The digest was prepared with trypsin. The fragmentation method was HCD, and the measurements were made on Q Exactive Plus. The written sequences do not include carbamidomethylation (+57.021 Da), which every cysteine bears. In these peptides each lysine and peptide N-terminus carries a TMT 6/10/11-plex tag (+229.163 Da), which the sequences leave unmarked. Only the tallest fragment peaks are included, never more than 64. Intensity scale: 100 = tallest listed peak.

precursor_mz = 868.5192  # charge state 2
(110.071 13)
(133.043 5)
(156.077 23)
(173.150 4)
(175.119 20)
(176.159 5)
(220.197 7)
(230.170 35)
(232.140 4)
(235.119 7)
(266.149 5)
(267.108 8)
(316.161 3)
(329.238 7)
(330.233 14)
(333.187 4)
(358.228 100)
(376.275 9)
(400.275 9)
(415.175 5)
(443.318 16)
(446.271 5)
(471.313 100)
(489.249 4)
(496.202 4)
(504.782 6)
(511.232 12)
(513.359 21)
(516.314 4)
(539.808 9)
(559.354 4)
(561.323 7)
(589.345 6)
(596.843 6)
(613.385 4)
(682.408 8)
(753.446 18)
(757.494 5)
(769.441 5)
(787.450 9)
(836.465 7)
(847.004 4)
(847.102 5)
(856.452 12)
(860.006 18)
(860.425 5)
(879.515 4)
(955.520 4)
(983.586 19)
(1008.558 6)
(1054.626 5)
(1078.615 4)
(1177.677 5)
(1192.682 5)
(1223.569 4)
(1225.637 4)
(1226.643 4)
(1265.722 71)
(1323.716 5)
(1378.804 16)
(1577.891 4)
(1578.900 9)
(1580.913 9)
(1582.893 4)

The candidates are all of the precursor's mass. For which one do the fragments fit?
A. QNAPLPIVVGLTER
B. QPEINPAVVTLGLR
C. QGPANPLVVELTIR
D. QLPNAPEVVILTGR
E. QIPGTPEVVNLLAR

Answer D: QLPNAPEVVILTGR.

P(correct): 0.99
Peak labels: y1 175.12, intact tag 230.17, y2 232.14, y3-NH3 316.16, a1 330.23, y3 333.19, b1 358.23, a2 443.32, y4 446.27, b2 471.31, y5 559.35, b4 682.41, b5 753.45, y7 757.49, prec-NH3++ 860.01, y9 983.59, y10 1054.63, b8 1078.62, b9 1177.68, y12 1265.72, y13 1378.80